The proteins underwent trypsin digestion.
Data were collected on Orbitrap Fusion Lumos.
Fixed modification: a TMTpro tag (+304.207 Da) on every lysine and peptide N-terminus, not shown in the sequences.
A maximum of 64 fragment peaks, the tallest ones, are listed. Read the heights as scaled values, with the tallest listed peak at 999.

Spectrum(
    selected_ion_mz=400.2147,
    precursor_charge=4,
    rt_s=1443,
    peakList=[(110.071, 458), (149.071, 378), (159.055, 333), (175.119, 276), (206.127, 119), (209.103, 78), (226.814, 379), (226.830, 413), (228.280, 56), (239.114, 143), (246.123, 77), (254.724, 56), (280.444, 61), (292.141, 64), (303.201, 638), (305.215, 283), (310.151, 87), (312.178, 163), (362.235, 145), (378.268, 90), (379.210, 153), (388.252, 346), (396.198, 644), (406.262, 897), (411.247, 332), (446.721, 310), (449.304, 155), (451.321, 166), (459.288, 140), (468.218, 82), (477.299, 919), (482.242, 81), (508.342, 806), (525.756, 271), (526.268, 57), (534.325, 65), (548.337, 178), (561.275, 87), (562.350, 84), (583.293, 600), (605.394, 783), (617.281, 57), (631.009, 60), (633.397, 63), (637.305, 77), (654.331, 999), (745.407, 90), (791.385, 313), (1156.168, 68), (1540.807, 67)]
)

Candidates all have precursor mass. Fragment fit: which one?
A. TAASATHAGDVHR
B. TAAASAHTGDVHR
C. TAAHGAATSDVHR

A
Matched fragment ions of the b and y series: 16 for A, 12 for B and 10 for C.

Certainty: 99%
Ions assigned:
ion	m/z
y1	175.119
y2	312.178
y3	411.247
y3^2	206.127
y4	526.268
y5	583.293
y6	654.331
y7	791.385
y7^2	396.198
y8^2	446.721
y9^2	482.242
y10^2	525.756
y11^2	561.275
b1	406.262
b2	477.299
b3	548.337
y6-NH3	637.305
b2-H2O	459.288
a1	378.268
a2	449.304
internal HA	209.103
internal TH	239.114
internal ATH-H2O	292.141
internal ATH	310.151
H immonium	110.071
cleaved tag	305.215